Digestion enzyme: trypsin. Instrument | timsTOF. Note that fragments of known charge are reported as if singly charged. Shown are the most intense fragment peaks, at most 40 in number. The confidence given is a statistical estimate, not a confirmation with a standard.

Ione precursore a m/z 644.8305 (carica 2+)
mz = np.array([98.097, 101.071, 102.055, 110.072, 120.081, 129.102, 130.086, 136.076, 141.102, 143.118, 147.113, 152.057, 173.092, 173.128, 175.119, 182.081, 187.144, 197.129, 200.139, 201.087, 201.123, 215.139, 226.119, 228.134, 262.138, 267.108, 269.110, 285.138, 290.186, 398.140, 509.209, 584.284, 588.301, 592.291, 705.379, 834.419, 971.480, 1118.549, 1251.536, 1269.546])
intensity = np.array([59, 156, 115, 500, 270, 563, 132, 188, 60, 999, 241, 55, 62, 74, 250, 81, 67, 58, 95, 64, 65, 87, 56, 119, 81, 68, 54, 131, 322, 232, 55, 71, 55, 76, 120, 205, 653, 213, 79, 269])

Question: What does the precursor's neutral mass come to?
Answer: By the relation M = (m/z − 1.00728) × 2, M is 1287.646 Da.

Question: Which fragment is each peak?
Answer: 147.113 [y1], 262.138 [y2], 592.291 [y5], 705.379 [y6], 834.419 [y7], 971.480 [y8], 1118.549 [y9], 584.284 [b4], 129.102 [y1-18], 130.086 [y1-17], 143.118 [a1], 290.186 [a2], 187.144 [int LT-28], 197.129 [int LT-18], 215.139 [int LT], 267.108 [int HE], 101.071 [imm(Q)], 102.055 [imm(E)], 110.072 [imm(H)], 120.081 [imm(F)]

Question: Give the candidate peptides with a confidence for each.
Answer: [Carbamidomethyl]-IFHELTQTDK, probability 0.85 / something unlisted, probability 0.15

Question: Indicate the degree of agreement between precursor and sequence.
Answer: Calculated m/z 644.8302 implies an error of +0.4 ppm.

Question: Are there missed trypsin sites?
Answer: No site was missed.